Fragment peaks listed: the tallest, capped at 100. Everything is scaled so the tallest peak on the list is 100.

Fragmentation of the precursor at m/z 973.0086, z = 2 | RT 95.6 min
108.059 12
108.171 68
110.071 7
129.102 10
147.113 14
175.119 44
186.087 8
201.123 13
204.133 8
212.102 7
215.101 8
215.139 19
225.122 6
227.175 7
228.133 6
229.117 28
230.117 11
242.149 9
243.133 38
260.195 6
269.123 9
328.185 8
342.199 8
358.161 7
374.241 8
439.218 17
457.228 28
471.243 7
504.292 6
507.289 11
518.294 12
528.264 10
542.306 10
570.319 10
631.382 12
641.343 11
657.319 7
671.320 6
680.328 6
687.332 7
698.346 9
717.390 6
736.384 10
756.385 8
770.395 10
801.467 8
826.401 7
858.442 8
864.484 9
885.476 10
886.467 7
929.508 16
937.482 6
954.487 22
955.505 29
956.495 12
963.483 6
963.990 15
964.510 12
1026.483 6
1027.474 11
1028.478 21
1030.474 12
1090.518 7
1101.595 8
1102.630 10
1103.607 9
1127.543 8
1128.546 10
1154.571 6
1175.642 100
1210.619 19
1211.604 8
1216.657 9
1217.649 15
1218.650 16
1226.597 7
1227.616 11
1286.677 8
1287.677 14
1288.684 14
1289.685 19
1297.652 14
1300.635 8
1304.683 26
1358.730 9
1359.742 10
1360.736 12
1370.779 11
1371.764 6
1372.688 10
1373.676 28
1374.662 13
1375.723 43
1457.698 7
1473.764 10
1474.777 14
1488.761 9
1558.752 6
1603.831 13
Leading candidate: ELVDIAEPNYGIITNVGK, strong, 90%
Modified residues: none
Formula: C87H141N21O29
Theoretical neutral mass: 1944.0204 Da
Error: -9.1 ppm
Matched intensity: 38%
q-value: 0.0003
Protein's organism: Bacteroides intestinalis
Measured neutral mass: 1944.003 Da
Order taken from the database: E1-L2, P8-Y10, G11-I12, T14-V16
Fragment ions:
mz,ion
1175.64,y11+
1375.72,y13+
243.13,b2+
457.23,b4+
1304.68,y12+
1289.69,y12-NH3+ M+2
215.14,a2+
439.22,b4-H2O+
1288.68,y12-NH3+ M+1
147.11,y1+
1297.65,b12-NH3+
1287.68,y12-NH3+
1603.83,y15+
964.51,precursor-NH3++
631.38,y6+
518.29,y5+
641.34,b6+
770.40,b7+
129.10,y1-H2O+
570.32,b5+
736.38,y14-NH3++
1128.55,b10-NH3+ M+1
342.20,b3+
204.13,y2+
801.47,y8+
1127.54,b10-NH3+
1286.68,y12-H2O+
328.19,int(LVD)
225.12,b2-H2O+
963.48,b9-H2O+

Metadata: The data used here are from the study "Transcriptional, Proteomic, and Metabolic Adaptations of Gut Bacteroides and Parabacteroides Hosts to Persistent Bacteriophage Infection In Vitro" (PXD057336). The enzyme used for digestion was trypsin. Mass spectrometer Orbitrap Exploris 480, fragmentation HCD.